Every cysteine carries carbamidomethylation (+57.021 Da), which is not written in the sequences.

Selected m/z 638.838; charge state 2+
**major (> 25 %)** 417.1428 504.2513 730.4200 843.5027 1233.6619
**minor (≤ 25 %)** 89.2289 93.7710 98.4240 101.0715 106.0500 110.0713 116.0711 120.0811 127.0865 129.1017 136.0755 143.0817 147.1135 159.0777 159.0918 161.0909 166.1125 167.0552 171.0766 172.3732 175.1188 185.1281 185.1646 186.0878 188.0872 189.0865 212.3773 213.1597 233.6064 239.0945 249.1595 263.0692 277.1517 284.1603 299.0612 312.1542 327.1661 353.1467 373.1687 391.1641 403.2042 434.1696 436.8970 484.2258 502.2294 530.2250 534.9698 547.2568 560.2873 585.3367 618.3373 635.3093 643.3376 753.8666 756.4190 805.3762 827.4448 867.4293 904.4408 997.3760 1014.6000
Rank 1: M(ox)DK(carb)LIITGGNR
Confidence in the match: 0.90
Theoretical neutral mass: 1275.6605 Da; Intensity explained: 42%; Source protein: UDP-N-acetylglucosamine 1-carboxyvinyltransferase (murA, Q9HVW7); Position in protein: 1-11; Taxon: Pseudomonas aeruginosa; Neutral mass: 1275.661 Da
Assigned peaks: int. TG 159.0777, y1+ 175.1188, b2+ 263.0692, y4+ 403.2042, b3-NH3+ 417.1428, b3+ 434.1696, y5+ 504.2513, b4-NH3+ 530.2250, b4+ 547.2568, y7+ 730.4200, y8+ 843.5027, y9+ 1014.6000

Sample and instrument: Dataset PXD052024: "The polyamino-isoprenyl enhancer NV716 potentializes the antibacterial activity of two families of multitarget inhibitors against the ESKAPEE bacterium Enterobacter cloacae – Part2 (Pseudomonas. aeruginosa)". Sample species: Pseudomonas aeruginosa BWHPSA046. Recorded for this sample: strain: PAO1; material: total cell lysate; extract: streptavidin enrichment of desthiobiotin-clicked proteins. Peptides were produced with trypsin as the protease. Instrument = Q Exactive Plus. The software merged each recognised isotope cluster into one peak at charge 1.